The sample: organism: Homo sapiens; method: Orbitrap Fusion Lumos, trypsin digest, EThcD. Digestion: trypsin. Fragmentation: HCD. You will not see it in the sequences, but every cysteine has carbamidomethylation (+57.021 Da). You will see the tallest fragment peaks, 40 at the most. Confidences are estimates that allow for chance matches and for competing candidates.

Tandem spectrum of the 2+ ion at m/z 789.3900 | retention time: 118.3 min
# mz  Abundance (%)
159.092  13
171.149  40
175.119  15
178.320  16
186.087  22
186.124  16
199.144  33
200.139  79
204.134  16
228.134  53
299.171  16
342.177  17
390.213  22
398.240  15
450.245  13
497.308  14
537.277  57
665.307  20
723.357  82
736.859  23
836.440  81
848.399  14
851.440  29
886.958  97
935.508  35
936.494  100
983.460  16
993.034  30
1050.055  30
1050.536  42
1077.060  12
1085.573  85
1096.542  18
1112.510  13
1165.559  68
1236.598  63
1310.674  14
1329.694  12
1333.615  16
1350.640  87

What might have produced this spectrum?
NLNADDVLWSFQR (confident, 99%)

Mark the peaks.
y1 = 175.119; y3 = 450.245; y4 = 537.277; y5 = 723.357; y6 = 836.440; y7 = 935.508; y8 = 1050.536; y9 = 1165.559; y10 = 1236.598; y11 = 1350.640; b2 = 228.134; b3 = 342.177; y11-NH3 = 1333.615; a2 = 200.139; internal NA = 186.087; internal LNA = 299.171; Imm-W = 159.092
Probably co-isolated: VVANLVASERPGAIVNIGSMWGK (3+, m/z 790.10): b2 = 199.144; y2 = 204.134; y3 = 390.213; b5 = 497.308; y6 = 665.307; y13 = 1329.694